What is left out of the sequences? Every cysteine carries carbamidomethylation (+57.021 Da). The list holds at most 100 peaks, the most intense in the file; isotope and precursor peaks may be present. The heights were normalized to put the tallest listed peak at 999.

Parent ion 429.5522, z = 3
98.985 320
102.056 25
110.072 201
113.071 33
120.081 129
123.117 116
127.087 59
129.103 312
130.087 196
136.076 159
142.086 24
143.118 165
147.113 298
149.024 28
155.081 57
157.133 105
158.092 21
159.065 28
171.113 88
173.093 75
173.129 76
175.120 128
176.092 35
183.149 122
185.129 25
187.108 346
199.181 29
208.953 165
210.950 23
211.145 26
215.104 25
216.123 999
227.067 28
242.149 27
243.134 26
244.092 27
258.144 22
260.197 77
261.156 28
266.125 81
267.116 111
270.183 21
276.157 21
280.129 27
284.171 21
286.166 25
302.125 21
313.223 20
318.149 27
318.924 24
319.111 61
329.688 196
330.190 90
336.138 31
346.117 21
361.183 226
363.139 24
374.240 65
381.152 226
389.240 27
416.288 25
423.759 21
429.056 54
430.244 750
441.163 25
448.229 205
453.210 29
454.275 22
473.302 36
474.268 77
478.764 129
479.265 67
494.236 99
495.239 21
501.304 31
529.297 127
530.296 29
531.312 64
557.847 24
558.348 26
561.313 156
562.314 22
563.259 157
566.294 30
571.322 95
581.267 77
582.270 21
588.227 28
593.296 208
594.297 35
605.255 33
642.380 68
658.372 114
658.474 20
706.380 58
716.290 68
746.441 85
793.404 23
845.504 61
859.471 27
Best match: HQDLSLGM[+15.9949]LEK (99%)
Formula: C54H91N15O19S; Calculated monoisotopic mass: 1285.6336 Da; Precursor error: +0.9 ppm; Order taken from the database: H1-Q2, G7-M8
Ions assigned: 102.056 -> Imm-E | 110.072 -> Imm-H | 129.103 -> y1-H2O | 130.087 -> y1-NH3 | 147.113 -> y1 | 258.144 -> y2-H2O | 266.125 -> b2 | 276.157 -> y2 | 318.149 -> int LGM[+15.9949] | 363.139 -> b3-H2O | 381.152 -> b3 | 389.240 -> y3 | 494.236 -> b4 | 495.239 -> b4 isotope | 529.297 -> y5-CH4SO | 530.296 -> y5-CH4SO isotope | 563.259 -> b5-H2O | 566.294 -> y10-H2O++ | 581.267 -> b5 | 582.270 -> b5 isotope | 593.296 -> y5 | 594.297 -> y5 isotope | 642.380 -> y6-CH4SO | 706.380 -> y6
Probably co-isolated: VALGVVSKDGVIK, charge 3, m/z 428.94; its peaks: 171.113 -> b2 | 260.197 -> y2 | 416.288 -> y4 | 531.312 -> y5 | 746.441 -> y7 | 845.504 -> y8

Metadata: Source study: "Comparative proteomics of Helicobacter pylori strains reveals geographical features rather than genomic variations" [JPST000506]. Conditions of this sample: organism: Helicobacter pylori. Proteins were proteolysed with trypsin.